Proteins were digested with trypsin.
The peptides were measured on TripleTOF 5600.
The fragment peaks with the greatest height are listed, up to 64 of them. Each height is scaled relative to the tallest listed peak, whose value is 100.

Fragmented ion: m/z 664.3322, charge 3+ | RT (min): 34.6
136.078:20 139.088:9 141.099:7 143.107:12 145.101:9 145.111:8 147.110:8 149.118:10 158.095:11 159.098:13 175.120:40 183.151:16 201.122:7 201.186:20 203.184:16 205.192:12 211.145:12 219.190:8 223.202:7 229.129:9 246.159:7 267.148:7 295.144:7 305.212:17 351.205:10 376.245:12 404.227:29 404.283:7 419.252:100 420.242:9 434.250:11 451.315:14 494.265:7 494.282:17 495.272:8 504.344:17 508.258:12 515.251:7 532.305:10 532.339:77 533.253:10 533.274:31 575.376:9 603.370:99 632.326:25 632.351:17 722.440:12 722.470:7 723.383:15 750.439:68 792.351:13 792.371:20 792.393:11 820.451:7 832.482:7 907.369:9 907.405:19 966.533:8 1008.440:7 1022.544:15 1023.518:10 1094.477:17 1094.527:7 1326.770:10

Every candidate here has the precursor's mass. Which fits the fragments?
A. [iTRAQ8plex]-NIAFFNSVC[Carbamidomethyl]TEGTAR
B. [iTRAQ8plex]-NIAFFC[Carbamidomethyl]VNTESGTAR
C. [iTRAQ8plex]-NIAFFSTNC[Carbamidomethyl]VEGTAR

Best fit: C
Matched b and y ion counts: 9 for A, 8 for B and 11 for C.

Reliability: 99%
Ion assignments: {"175.12": "y1", "246.16": "y2", "404.23": "y4", "533.27": "y5", "632.33": "y6", "792.37": "y7", "1094.48": "y10", "419.25": "b1", "532.34": "b2", "603.37": "b3", "750.44": "b4", "158.10": "y1-17", "229.13": "y2-17", "515.25": "y5-18", "966.53": "b6-18", "504.34": "a2", "575.38": "a3", "267.15": "int. FF-28", "295.14": "int. FF", "305.21": "tag ion"}